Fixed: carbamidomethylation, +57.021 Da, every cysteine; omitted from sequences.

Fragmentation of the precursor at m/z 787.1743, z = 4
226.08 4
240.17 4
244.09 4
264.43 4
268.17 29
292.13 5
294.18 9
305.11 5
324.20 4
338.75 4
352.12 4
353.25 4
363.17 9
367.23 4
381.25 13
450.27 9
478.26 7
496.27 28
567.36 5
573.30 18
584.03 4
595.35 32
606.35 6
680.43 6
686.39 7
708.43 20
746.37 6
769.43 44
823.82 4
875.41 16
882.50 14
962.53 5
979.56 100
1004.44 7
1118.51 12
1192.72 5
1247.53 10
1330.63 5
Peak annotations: 244.09 internal EN, 268.17 internal PAV, 292.13 internal YQ, 294.18 y2, 353.25 a4, 363.17 internal YQA, 381.25 b4, 496.27 internal PAVLD, 573.30 internal PIYQA, 595.35 internal PAVLDV, 606.35 y5, 680.43 a7, 686.39 internal PIYQAI, 708.43 b7, 746.37 internal PLKEDY, 769.43 y6, 882.50 y7, 962.53 b17++, 979.56 y8
Best hit: VLPAVLDVLPLKEDYEENEPIYQAIFK (strong)
PTMs: none
Chemical formula: C148H229N31O44
Theoretical neutral mass: 3144.6635 Da
Intensity explained: 76%
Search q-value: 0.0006
Neutral mass: 3144.668 Da

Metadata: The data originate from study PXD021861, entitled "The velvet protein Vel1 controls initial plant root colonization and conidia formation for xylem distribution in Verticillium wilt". Species sampled: Verticillium dahliae JR2. The sample: strain: JR2; material: mycelium; medium: potato dextrose medium; time: 72 h growth; extract: GFP-Trap affinity pull-down. The protease used was trypsin. Spectrometer: Q Exactive HF. Charge deconvolution was applied to those fragments whose charge was readable.